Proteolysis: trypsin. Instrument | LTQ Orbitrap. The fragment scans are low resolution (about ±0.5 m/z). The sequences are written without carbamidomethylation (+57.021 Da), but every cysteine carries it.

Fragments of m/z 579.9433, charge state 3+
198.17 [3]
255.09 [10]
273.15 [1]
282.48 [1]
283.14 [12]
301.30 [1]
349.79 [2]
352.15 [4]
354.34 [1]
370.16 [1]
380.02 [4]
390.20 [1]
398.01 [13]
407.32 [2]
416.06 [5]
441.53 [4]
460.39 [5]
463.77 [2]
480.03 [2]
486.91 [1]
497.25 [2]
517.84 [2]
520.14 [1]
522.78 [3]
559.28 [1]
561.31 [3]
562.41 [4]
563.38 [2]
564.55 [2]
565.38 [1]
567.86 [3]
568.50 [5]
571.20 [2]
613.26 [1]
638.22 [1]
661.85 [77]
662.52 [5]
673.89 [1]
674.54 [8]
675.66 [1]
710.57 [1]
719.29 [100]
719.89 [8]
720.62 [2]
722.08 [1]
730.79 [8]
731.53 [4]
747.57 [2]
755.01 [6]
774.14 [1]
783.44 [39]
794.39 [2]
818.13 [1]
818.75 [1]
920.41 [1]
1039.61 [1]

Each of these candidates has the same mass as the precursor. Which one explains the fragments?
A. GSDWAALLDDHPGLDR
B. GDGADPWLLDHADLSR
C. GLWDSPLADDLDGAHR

B, that is, GDGADPWLLDHADLSR. Ion matches (b and y): 1 for A, 13 for B and 2 for C.

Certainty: 0.99
Fragment matches:
m/z 283.14: b4-H2O
m/z 349.79: y6^2
m/z 398.01: b5-H2O or b8-H2O^2
m/z 416.06: b5
m/z 480.03: y12^3
m/z 522.78: y14^3
m/z 561.31: y5
m/z 661.85: y11^2
m/z 719.29: y12^2
m/z 755.01: y13^2
m/z 783.44: y14^2
m/z 794.39: b8-H2O